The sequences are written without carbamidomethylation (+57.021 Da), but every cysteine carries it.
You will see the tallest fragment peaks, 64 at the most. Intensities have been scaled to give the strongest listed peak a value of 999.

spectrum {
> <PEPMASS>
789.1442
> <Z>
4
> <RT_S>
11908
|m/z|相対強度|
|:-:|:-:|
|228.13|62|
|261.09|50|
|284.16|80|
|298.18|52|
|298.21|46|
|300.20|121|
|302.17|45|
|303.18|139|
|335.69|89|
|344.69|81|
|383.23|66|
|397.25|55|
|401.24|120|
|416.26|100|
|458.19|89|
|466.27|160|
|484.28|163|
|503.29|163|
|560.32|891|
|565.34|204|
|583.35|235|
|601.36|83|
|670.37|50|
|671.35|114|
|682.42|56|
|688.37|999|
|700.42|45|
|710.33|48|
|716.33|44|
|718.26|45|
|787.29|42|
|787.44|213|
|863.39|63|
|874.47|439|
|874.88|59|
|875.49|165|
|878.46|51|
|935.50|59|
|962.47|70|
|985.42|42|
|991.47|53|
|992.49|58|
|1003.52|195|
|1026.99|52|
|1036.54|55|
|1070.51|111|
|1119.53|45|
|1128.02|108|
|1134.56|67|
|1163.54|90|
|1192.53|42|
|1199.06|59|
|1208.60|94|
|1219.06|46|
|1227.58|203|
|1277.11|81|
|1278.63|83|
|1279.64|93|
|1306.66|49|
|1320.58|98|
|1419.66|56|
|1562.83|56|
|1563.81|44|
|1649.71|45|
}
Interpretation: SVITTVVGAADSASRFPSASDMESVQGSIQR
Match probability: 0.99
Lower-ranked matches: none found
PTMs: none | Calculated monoisotopic mass: 3152.5408 Da | Precursor error: +2.2 ppm | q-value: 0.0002 | Precursor neutral mass: 3152.548 Da | Residues whose order the peaks leave open: S1-I3, T5-V6, S14-F16, P17-D21, Q30-R31
Fragment ions:
303.18: y2
416.26: y3
503.29: y4
560.32: y5
688.37: y6
344.69: y6^2+
787.44: y7
874.47: y8
1003.52: y9
1134.56: y10
991.47: y18^2+
1026.99: y19^2+
1070.51: y20^2+
1128.02: y21^2+
1163.54: y22^2+
1199.06: y23^2+
1227.58: y24^2+
1277.11: y25^2+
300.20: b3
401.24: b4
601.36: b6
700.42: b7
1562.83: b16
670.37: y6-H2O
671.35: y6-NH3
335.69: y6-H2O^2+
1219.06: y24-NH3^2+
383.23: b4-H2O
484.28: b5-H2O
583.35: b6-H2O
682.42: b7-H2O
228.13: internal VQ
261.09: internal ME
284.16: internal TTV-H2O
302.17: internal TTV
458.19: internal PSASD

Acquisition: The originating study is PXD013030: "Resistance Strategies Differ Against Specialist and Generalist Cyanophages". Experimental condition: organism: Synechococcus; treatment: cyanophage infection. Cleavage enzyme: trypsin. How were the spectra acquired? On Q Exactive, using HCD.